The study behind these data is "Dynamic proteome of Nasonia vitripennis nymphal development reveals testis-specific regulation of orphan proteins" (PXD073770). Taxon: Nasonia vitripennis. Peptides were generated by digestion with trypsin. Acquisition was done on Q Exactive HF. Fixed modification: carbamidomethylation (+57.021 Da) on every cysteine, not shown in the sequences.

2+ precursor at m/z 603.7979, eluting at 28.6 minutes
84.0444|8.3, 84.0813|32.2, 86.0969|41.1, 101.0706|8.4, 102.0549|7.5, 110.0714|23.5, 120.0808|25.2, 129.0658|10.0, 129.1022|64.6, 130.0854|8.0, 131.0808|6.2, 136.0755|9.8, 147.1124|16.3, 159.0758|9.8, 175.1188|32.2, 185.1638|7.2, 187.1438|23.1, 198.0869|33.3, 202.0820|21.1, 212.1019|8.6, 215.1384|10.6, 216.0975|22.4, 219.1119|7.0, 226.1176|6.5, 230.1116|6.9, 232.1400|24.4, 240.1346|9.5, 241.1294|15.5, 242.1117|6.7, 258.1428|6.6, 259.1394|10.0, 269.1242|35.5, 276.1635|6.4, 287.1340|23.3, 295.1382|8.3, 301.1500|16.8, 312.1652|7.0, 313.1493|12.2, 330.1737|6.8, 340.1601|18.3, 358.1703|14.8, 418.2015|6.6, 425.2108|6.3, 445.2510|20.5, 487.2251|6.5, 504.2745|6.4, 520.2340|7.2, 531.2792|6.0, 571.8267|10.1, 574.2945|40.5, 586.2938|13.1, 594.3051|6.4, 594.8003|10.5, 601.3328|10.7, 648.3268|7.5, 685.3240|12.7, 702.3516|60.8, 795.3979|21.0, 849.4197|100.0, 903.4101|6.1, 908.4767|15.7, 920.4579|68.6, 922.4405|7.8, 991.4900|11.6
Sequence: AGSAAFQENVGR
Confidence in the match: near certain
PTMs: none
Molecular formula: C50H79N17O18
Theoretical neutral mass: 1205.5789 Da
Backbone bonds with an ion: 9 of 11
Protein: Tubulin-specific chaperone D (A0A7M7Q0G9)
Organism: Nasonia vitripennis
Residues the ladder does not order: A1-G2, N9-V10
Peak assignments: 175.1188 is y1; 232.1400 is y2; 445.2510 is y4; 574.2945 is y5; 702.3516 is y6; 849.4197 is y7; 425.2108 is y7++; 920.4579 is y8; 991.4900 is y9; 129.0658 is b2; 216.0975 is b3; 287.1340 is b4; 358.1703 is b5; 685.3240 is y6-NH3; 198.0869 is b3-H2O; 269.1242 is b4-H2O; 340.1601 is b5-H2O; 487.2251 is b6-H2O; 101.0706 is a2; 259.1394 is a4; 330.1737 is a5; 131.0808 is int(SA-CO); 159.0758 is int(SA); 212.1019 is int(SAA-H2O); 219.1119 is int(AF); 230.1116 is int(SAA); 84.0444 is immonium E-H2O; 102.0549 is immonium E; 120.0808 is immonium F